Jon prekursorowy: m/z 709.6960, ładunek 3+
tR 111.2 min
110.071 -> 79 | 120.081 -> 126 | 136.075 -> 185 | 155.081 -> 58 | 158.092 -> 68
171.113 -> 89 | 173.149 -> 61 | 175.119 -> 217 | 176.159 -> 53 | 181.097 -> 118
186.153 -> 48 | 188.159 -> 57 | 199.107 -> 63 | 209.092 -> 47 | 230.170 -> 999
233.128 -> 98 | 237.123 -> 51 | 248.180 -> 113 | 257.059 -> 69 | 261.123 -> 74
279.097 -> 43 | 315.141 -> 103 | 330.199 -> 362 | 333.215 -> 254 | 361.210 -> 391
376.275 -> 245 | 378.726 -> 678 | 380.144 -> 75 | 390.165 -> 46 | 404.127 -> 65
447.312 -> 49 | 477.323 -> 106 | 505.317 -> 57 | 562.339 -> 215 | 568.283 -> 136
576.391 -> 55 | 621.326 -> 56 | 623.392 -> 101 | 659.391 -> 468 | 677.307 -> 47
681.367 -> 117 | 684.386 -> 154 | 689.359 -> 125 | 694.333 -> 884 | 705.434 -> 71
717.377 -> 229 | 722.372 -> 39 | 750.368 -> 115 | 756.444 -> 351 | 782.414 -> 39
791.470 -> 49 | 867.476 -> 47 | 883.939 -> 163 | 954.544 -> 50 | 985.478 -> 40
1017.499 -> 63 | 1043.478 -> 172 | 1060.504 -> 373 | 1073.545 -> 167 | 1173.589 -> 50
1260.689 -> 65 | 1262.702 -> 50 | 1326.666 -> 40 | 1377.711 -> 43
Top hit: [+229.1629]-MPYEPNK[+229.1629]DPFSGMR
Conf.: fairly high
Mods: a TMT 6/10/11-plex tag on the N-terminus and a TMT 6/10/11-plex tag on K7
Intensity explained: 43%
Bonds covered: 5 of 13
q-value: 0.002
Measured neutral mass: 2126.066 Da
Peak labels: y1 175.119; y6 694.333; y10 1377.711; y10++ 689.359; y13++ 883.939; b1 361.210; b3 621.326; b4 750.368; b8++ 717.377; y1-NH3 158.092; y6-NH3 677.307; a1 333.215; a4 722.372; internal-PYE 390.165; internal-PNK[+229.1629]D 684.386; immonium F 120.081; immonium Y 136.075; cleaved tag 230.170

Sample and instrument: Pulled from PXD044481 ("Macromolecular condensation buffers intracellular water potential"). This sample is of Mus musculus origin. Enzymatic digestion was performed using trypsin. Instrument: Q Exactive (fragmentation by HCD).